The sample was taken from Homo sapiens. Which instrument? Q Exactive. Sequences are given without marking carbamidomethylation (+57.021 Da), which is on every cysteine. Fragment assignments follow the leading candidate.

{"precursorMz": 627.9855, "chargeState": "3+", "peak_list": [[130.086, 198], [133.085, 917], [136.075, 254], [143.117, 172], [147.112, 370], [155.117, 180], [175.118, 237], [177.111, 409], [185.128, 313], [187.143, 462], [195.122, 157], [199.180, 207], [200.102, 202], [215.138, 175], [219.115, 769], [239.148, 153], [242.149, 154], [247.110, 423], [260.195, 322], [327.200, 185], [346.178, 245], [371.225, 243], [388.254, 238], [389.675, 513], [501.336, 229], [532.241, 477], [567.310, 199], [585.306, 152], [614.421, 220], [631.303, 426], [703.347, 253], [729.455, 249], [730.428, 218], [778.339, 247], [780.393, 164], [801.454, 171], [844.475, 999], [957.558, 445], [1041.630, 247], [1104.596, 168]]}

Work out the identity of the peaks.
m/z 844.475: y7
m/z 219.115: a2
m/z 532.241: b5
m/z 957.558: y8
m/z 631.303: b6
m/z 247.110: b2
m/z 147.112: y1
m/z 260.195: y2
m/z 778.339: b7
m/z 346.178: b3
m/z 371.225: y3-NH3
m/z 388.254: y3
m/z 501.336: y4
m/z 614.421: y5
m/z 567.310: b6-CH4SO
m/z 130.086: y1-NH3
m/z 1104.596: y9
m/z 242.149: internal LQ

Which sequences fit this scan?
M(ox)VVDAVM(ox)M(ox)LDDLLQLK, firm